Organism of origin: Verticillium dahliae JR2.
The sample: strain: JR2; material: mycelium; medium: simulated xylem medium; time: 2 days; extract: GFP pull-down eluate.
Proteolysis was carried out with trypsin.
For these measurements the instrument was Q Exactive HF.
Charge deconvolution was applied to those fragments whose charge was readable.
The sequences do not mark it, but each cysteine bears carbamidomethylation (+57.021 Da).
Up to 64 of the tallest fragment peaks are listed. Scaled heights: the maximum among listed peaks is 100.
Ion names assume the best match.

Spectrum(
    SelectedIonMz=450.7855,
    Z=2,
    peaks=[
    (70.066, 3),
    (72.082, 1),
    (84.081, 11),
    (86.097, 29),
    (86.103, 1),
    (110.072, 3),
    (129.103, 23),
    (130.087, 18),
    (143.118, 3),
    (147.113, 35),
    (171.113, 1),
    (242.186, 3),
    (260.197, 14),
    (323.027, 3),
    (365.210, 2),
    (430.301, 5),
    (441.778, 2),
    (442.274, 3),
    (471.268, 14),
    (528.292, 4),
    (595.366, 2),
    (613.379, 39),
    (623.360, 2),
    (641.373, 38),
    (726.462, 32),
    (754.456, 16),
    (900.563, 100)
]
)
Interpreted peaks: 147.113 y1+ +K, 260.197 y2+ +I, 430.301 y4+ +GI, 471.268 b4+, 528.292 b5+ +G, 641.373 b6+ +I, 754.456 b7+ +I, 129.103 y1-H2O+, 130.087 y1-NH3+, 242.186 y2-H2O+, 623.360 b6-H2O+, 613.379 a6+, 726.462 a7+, 441.778 parent-H2O++, 442.274 parent-NH3++, 900.563 parent+, 143.118 int GI-CO, 171.113 int GI, 84.081 immonium K-NH3, 86.097 immonium L/I
Sequence: RKADGIIK
Match confidence: 0.98
Elemental formula: C39H73N13O11 | Intensity explained: 96% | Cleavages seen: 4 of 7 | Measured neutral mass: 899.556 Da | Stretches of unproven order: R1-D4